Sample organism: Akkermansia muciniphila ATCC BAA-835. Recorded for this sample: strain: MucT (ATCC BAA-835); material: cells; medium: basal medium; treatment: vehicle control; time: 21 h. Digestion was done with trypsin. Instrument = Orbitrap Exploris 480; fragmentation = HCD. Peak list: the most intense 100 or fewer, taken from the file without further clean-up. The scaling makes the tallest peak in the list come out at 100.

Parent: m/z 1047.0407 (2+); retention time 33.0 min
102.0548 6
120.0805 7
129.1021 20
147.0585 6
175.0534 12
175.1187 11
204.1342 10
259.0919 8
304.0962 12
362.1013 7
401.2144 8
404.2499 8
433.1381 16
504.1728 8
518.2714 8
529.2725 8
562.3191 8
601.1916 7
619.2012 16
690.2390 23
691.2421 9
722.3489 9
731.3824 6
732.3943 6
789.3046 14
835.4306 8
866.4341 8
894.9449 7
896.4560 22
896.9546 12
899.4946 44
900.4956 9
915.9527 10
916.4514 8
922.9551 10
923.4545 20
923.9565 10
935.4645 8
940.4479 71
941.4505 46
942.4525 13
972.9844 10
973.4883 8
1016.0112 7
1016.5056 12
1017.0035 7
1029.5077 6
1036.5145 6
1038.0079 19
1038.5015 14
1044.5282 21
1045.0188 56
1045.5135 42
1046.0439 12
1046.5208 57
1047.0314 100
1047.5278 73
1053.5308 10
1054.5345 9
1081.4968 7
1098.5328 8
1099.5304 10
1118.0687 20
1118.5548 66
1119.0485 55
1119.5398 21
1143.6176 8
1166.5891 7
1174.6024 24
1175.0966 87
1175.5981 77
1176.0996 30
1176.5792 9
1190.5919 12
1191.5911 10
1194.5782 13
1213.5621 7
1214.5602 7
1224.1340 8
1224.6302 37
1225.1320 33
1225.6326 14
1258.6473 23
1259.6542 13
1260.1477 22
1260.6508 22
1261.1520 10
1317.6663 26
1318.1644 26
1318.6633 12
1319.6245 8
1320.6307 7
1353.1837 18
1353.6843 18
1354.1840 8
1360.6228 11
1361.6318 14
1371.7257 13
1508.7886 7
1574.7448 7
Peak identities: 175.1187 y1 +R, 899.4946 y9, 1143.6176 y11 +MI, 1258.6473 y12 +D, 1371.7257 y13 +I, 1508.7886 y14 +H, 896.4560 y17^2 +PDA, 722.3489 b7, 835.4306 b8 +I, 1081.4968 b10 +DM, 1194.5782 b11 +I, 1176.5792 b11-H2O, 1166.5891 a11, 1047.0314 precursor^2, 102.0548 E immonium, 896.9546 y17^2+i, 900.4956 y9+i, 1047.5278 precursor^2+i, 1259.6542 y12+i
Suggested sequence: TSLPDAHIDMIPGAVTAEVR
Confidence: probable
Modifications: none | Chemical formula: C90H149N25O30S | Monoisotopic mass: 2092.0623 Da | Precursor mass error: +2.2 ppm | Bonds covered: 8 of 19 | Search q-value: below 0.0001 | Protein: HNH Cas9-type domain-containing protein (Amuc_2010, B2UP49) | Taxon: Akkermansia muciniphila | Observed mass: 2092.067 Da | Residues the ladder does not order: T1-L3, P4-A6, P12-V19
Probable co-eluting peptide: ACEEADAVLFGSVGGPKWEHLPANEQPER (3+, m/z 1046.16): 175.0534 b2, 304.0962 b3, 401.2144 y3, 433.1381 b4, 504.1728 b5, 529.2725 y4, 619.2012 b6, 690.2390 b7, 789.3046 b8, 940.4479 y8, 1053.5308 y9, 1190.5919 y10, 1319.6245 y11